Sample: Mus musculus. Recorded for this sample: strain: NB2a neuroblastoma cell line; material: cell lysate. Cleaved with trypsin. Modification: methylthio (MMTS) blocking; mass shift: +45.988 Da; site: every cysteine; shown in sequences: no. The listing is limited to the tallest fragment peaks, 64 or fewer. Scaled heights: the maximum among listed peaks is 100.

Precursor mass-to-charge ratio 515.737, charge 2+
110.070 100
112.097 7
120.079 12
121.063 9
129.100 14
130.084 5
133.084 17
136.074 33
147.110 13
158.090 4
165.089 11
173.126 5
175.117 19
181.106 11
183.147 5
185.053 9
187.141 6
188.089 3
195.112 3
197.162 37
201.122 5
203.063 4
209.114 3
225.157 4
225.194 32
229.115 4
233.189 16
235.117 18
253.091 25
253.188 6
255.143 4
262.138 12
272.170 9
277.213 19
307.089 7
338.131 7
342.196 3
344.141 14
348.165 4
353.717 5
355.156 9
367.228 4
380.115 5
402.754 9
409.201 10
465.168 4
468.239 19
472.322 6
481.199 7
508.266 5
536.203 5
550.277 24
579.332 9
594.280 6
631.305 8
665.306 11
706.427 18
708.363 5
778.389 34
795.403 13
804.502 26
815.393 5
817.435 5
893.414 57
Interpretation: HDLDLICR (99%)
Calculated mass: 1029.4736 Da; Intensity explained: 38%; Precursor neutral mass: 1029.459 Da; Stretches of unproven order: I6-C7
Peak annotations: {"immonium H": 110.070, "y_7": 893.414, "y_6": 778.389, "b_2": 253.091, "y_4": 550.277, "y_1": 175.117, "internal DLD": 344.141, "y_5": 665.306, "b_4": 481.199, "y_2-NH3": 307.089, "b_5": 594.280, "b_3-H2O": 348.165, "y_1-NH3": 158.090, "internal LDL": 342.196}